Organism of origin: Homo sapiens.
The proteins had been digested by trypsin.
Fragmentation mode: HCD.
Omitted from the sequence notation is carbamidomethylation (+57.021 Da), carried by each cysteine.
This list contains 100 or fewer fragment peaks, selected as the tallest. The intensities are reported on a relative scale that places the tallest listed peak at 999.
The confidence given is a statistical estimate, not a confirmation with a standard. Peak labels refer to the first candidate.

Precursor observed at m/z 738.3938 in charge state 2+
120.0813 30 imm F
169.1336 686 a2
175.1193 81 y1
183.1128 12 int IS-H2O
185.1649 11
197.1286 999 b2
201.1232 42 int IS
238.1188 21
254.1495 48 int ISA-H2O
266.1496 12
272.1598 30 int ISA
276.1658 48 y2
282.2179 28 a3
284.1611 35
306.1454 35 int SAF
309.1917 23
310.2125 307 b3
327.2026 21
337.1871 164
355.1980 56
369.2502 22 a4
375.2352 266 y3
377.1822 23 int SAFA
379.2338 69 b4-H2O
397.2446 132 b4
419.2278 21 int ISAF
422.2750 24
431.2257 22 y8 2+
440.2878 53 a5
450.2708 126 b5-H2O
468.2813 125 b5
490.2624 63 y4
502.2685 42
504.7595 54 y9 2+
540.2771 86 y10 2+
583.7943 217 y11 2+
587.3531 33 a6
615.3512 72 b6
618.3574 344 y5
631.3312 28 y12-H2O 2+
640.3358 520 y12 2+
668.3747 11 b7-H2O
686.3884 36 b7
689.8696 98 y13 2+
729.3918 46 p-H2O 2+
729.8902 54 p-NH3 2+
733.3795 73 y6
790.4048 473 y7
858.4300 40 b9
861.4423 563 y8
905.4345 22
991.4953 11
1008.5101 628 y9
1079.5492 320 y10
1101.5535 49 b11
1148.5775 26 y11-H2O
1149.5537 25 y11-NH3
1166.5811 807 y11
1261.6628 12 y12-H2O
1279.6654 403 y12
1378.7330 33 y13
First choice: PVISAFAGDKDVTR (confidence 0.99)
PTMs: none; Intensity explained: 95%; Bond coverage: 13 of 13; From protein: Cerebellin-4 (CBLN4, Q9NTU7); Protein positions: 145-158; Precursor neutral mass: 1474.773 Da; Order taken from the database: none